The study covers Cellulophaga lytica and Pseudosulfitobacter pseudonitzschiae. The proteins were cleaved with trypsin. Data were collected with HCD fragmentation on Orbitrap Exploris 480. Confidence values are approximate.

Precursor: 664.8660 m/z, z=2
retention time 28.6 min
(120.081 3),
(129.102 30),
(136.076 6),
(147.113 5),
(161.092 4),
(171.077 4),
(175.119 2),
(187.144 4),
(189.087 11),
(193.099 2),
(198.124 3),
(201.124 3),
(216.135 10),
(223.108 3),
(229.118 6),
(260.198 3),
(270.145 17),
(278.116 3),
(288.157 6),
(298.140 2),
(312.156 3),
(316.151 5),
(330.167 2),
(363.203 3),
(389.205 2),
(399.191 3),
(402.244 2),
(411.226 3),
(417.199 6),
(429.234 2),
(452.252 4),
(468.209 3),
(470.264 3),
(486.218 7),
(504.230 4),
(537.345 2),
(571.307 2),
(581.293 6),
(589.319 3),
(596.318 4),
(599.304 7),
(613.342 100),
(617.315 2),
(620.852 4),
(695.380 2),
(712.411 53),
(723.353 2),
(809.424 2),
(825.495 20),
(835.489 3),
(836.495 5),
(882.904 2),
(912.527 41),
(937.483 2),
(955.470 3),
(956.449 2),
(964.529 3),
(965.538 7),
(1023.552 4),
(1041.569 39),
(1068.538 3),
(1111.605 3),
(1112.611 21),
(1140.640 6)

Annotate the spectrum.
y(1) +R at 175.119; y(4) +GLG at 402.244; y(6) +PN at 613.342; y(7) +V at 712.411; y(8) +I at 825.495; y(9) +S at 912.527; y(10) +E at 1041.569; y(11) +V at 1140.640; b(2) +TS at 189.087; b(3) +V at 288.157; b(4) +E at 417.199; b(5) +S at 504.230; b(6) +I at 617.315; y(6)-NH3 at 596.318; y(7)-NH3 at 695.380; y(10)-H2O at 1023.552; b(2)-H2O at 171.077; b(3)-H2O at 270.145; b(4)-H2O at 399.191; b(5)-H2O at 486.218; b(6)-H2O at 599.304; a(2) at 161.092; a(4) at 389.205; a(6) at 589.319; SI internal at 201.124; VE internal at 229.118; SVE-H2O internal at 298.140; ESI-H2O internal at 312.156; SVE internal at 316.151; ESI internal at 330.167; VESI internal at 429.234

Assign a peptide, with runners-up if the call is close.
TSVESIVPNGLGR
Certainty: near certain

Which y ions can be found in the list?
y1, y4, y6, y7, y8, y9, y10 and y11.

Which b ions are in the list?
b2, b3, b4, b5 and b6.

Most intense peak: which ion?
m/z 613.342 represents y(6), namely the last 6 residues (PNGLGR), charge 1+.

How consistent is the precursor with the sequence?
By calculation the m/z is 664.8621, which means an error of +5.9 ppm.